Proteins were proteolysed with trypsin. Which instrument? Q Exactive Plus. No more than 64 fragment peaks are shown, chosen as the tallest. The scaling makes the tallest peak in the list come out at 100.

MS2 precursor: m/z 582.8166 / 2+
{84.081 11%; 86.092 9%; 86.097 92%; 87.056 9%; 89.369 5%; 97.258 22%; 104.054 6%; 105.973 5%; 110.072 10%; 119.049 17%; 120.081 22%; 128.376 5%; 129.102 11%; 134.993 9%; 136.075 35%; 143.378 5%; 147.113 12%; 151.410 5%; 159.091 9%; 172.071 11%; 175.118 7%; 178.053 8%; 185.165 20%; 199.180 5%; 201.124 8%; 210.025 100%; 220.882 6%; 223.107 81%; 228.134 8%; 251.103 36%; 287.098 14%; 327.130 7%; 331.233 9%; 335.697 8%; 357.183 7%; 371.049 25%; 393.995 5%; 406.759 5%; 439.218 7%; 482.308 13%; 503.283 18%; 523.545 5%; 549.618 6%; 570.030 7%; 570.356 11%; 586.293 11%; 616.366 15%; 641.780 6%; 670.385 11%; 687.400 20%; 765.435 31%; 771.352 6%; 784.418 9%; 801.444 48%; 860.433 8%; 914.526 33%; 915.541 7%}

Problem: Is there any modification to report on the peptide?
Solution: No, none to report.

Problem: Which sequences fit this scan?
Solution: SYLNALGDALK, 0.99

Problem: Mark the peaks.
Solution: 84.081: Imm-K-NH3 | 86.097: Imm-L/I | 87.056: Imm-N | 129.102: y1-H2O | 136.075: Imm-Y | 147.113: y1 | 223.107: a2 | 228.134: int(LN) | 251.103: b2 | 331.233: y3 | 503.283: y5 | 616.366: y6 | 670.385: y7-NH3 | 687.400: y7 | 784.418: y8-NH3 | 801.444: y8 | 914.526: y9

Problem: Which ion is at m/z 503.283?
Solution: m/z 503.283 = y5; the last 5 residues (GDALK), charge 1+.